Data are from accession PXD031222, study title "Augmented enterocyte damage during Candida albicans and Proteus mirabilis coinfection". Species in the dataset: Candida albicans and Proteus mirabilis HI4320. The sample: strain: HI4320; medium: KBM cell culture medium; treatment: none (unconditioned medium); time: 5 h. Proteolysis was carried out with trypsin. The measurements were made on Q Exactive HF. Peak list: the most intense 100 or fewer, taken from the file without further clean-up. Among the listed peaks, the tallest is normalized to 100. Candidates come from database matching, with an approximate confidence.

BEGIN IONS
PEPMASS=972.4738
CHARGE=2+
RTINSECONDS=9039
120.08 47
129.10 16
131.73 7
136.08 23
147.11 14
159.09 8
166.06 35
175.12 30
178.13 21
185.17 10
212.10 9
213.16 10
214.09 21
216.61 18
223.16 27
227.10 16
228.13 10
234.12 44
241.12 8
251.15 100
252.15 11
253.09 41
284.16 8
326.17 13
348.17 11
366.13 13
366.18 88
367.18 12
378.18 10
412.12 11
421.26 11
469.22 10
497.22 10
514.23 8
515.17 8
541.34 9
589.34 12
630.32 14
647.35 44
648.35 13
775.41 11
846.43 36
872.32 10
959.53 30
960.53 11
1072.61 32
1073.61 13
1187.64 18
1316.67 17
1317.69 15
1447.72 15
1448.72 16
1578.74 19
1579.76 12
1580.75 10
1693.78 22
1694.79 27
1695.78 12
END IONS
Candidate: LHDMMEDLLAQPEVFR (confidence 99%)
PTMs: none
Formula: C85H134N22O26S2
Precursor mass error: +2.5 ppm
Intensity explained: 71%
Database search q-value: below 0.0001
Protein: JmjC domain-containing protein (PMI0883, B4EVF7)
Location: 250-265
Species: Proteus mirabilis
Precursor neutral mass: 1942.933 Da
Stretches of unproven order: L1-H2, P12-E13, V14-F15
Identified fragments: 251.15 [b2]; 366.18 [b3]; 120.08 [imm. F]; 647.35 [y5]; 253.09 [int. HD]; 846.43 [y7]; 1072.61 [y9]; 959.53 [y8]; 175.12 [y1]; 223.16 [a2]; 1694.79 [y14 iso1]; 1693.78 [y14]; 1578.74 [y13]; 1187.64 [y10]; 1316.67 [y11]; 1448.72 [y12 iso1]; 227.10 [int. PE]; 1447.72 [y12]; 630.32 [y5-NH3]; 648.35 [y5 iso1]; 1073.61 [y9 iso1]; 326.17 [int. PEV]; 1695.78 [y14 iso2]; 1579.76 [y13 iso1]; 367.18 [b3 iso1]; 775.41 [y6]; 252.15 [b2 iso1]; 421.26 [y3]; 960.53 [y8 iso1]; 348.17 [b3-H2O]; 872.32 [b7]; 469.22 [a4]; 1580.75 [y13 iso2]; 497.22 [b4]; 515.17 [int. HDMM]